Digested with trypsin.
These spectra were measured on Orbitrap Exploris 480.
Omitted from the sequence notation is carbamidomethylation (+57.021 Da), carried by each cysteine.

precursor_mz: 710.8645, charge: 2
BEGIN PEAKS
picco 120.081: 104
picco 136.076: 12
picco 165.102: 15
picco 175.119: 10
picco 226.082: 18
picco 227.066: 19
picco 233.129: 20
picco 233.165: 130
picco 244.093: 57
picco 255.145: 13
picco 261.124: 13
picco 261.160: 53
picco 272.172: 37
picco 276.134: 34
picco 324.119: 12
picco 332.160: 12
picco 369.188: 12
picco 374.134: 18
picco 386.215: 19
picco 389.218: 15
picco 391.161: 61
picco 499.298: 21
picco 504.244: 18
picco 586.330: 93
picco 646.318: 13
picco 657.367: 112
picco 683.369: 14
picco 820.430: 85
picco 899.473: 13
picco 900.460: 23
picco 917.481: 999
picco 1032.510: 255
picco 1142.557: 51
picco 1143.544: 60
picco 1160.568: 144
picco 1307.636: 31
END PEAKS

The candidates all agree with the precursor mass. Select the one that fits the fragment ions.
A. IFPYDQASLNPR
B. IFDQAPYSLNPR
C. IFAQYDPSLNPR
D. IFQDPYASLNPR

D. Matched b and y ions: 10 for A, 10 for B, 8 for C and 14 for D.

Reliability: 99%
What each peak is: 120.081: imm. F, 136.076: imm. Y, 175.119: y1, 233.129: internal PY-CO, 233.165: a2, 244.093: internal QD, 255.145: y2-NH3, 261.124: internal PY, 261.160: b2, 272.172: y2, 276.134: internal FQ, 332.160: internal PYA, 369.188: y3-NH3, 386.215: y3, 389.218: b3, 391.161: internal FQD, 499.298: y4, 504.244: b4, 586.330: y5, 646.318: internal PYASLN, 657.367: y6, 820.430: y7, 899.473: y8-H2O, 900.460: y8-NH3, 917.481: y8, 1032.510: y9, 1142.557: y10-H2O, 1143.544: y10-NH3, 1160.568: y10, 1307.636: y11